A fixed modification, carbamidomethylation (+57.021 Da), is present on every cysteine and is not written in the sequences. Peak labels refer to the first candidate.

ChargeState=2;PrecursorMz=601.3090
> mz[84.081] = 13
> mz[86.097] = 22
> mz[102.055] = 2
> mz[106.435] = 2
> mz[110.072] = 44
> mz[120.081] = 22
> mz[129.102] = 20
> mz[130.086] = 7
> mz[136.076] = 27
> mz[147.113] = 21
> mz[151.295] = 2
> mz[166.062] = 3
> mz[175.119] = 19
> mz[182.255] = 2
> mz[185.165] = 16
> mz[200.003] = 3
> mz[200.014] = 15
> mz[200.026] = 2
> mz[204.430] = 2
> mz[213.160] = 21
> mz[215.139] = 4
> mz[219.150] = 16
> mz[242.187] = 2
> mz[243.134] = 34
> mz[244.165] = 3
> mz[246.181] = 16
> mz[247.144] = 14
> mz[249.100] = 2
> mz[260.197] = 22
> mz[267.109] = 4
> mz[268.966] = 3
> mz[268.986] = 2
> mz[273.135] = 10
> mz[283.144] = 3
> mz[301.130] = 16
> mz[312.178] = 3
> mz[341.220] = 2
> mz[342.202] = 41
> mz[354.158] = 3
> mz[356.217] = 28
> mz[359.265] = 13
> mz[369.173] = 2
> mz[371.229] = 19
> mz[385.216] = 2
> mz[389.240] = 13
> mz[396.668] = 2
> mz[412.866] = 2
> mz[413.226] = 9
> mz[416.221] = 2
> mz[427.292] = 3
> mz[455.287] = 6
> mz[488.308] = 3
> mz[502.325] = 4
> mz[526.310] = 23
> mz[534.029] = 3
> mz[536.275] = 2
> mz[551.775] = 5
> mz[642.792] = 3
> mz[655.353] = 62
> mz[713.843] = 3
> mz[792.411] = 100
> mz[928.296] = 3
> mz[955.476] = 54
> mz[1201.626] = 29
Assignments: 86.097: L/I immonium; 102.055: E immonium; 110.072: H immonium; 120.081: F immonium; 136.076: Y immonium; 175.119: y1; 215.139: internal LT; 219.150: a2; 243.134: internal EL; 247.144: b2; 249.100: internal HE-H2O; 267.109: internal HE; 273.135: internal YH-CO; 301.130: internal YH; 312.178: y2; 413.226: y3; 526.310: y4; 551.775: y8++; 655.353: y5; 792.411: y6; 955.476: y7
Proposed peptide: VFYHELTHR (99%)
Modified residues: none
Elemental formula: C56H80N16O14
Monoisotopic mass: 1200.6040 Da
Bond coverage: 8 of 8
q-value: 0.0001
Source protein: Uncharacterized protein (FUT82_15435, A0A0B7GUU1)
Neutral mass: 1200.603 Da

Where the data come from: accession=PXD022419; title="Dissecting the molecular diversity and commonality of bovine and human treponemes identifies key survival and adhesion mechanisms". The sample: organism: Treponema phagedenis; material: cell pellet. The enzyme used for digestion was trypsin. The spectra were recorded on Q Exactive.